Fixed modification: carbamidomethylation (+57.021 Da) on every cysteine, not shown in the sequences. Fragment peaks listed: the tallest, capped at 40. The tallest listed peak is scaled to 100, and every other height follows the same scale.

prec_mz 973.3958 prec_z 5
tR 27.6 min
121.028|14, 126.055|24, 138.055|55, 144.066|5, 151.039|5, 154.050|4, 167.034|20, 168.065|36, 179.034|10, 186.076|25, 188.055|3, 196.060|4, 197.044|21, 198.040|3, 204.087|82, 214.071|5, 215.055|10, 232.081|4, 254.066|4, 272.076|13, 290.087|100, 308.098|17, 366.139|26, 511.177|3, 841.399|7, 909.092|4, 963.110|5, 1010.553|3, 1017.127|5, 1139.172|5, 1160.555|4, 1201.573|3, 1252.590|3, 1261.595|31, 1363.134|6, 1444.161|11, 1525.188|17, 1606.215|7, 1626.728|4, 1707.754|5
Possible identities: unidentified

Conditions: Organism of origin: Mus musculus. Sample details: material: blood plasma. The protease used was trypsin. Fragmentation type: HCD.